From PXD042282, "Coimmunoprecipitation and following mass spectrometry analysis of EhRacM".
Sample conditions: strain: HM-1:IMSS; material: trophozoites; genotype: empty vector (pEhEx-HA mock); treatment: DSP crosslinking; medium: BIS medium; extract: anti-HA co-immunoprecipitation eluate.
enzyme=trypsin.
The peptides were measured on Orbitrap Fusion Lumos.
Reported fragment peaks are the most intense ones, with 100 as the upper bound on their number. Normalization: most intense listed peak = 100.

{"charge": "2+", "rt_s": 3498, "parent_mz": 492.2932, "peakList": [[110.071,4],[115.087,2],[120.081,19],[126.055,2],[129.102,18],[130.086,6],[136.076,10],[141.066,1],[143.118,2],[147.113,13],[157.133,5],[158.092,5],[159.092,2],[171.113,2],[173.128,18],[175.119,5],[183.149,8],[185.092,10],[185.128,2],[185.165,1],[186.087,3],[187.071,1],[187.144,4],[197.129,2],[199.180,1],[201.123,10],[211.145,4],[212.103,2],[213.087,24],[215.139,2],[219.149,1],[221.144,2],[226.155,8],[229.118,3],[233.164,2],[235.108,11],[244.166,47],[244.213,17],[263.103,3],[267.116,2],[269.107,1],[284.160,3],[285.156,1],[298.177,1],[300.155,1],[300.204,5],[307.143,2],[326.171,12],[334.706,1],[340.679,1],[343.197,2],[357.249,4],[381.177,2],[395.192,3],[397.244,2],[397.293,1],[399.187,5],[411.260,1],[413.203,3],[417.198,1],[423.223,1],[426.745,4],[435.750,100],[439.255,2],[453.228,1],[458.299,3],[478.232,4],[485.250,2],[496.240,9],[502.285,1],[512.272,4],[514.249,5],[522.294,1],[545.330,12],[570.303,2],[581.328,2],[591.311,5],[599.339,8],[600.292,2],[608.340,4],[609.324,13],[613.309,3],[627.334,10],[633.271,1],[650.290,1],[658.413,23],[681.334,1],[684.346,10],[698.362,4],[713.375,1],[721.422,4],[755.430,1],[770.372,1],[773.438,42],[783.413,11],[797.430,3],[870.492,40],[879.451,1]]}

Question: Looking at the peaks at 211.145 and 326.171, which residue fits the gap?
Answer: The spacing comes out at 115.026. That corresponds to aspartate (D), residue mass 115.027.

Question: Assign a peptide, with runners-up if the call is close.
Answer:
1. IPDLSTLPK | secure

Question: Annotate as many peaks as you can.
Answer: y(8)^2+ (435.75); y(2) (244.17); y(7) (773.44); y(8) (870.49); internal PD (213.09); y(6) (658.41); internal LS-28 (173.13); y(1)-18 (129.10); y(1) (147.11); b(6)-18 (609.32); b(3) (326.17); y(5) (545.33); internal LS (201.12); internal PD-28 (185.09); b(6) (627.33); a(6) (599.34); a(2) (183.15); y(2)-18 (226.16); y(1)-17 (130.09); internal PDLST (514.25); b(2) (211.15); internal TL-28 (187.14); y(3) (357.25); y(8)-18^2+ (426.75); internal PDLS (413.20); internal DL (229.12); y(4) (458.30); internal TL (215.14); b(4) (439.26); internal TL-18 (197.13); internal DLST (417.20); a(3) (298.18); a(4) (411.26); y(7)-18 (755.43)